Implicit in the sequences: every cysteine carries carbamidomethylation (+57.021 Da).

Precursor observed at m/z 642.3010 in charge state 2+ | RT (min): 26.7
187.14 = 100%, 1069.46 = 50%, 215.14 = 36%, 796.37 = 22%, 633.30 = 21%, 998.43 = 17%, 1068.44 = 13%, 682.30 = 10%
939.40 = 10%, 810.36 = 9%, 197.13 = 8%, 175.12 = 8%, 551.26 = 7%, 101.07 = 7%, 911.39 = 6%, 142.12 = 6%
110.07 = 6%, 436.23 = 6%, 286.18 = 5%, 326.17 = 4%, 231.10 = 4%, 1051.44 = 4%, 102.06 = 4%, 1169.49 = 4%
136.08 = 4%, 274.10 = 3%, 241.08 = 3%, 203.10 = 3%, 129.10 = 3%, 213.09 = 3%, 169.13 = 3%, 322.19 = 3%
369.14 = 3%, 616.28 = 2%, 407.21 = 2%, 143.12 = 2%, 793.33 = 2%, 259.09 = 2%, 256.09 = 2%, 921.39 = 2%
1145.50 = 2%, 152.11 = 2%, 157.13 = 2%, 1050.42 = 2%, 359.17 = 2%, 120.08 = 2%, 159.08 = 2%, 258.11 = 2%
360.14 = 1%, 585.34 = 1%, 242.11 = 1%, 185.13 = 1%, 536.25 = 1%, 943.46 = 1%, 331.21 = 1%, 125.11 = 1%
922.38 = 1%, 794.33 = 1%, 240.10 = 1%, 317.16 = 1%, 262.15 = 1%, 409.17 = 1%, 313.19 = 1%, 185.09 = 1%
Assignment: TIASDYPEMTR (firm)
Elemental formula: C54H86N14O20S; Calculated mass: 1282.5864 Da; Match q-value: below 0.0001; Protein's organism: Photorhabdus laumondii; Residues whose order the peaks leave open: T1-I2, M9-T10
Fragment assignments: 102.06 immonium E, 136.08 immonium Y, 157.13 int. IA-CO, 159.08 int. AS, 175.12 y1, 185.13 int. IA, 187.14 a2, 197.13 b2-H2O, 215.14 b2, 256.09 int. ASD-H2O, 274.10 int. ASD, 286.18 b3, 317.16 y5++, 407.21 y3, 536.25 y4, 616.28 y5-NH3, 633.30 y5, 796.37 y6, 911.39 y7, 998.43 y8, 1069.46 y9

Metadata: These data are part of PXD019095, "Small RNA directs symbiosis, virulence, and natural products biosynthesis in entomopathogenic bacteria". The sample under study is from Photorhabdus laumondii. Proteins were subjected to digestion with trypsin. Measured on Q Exactive.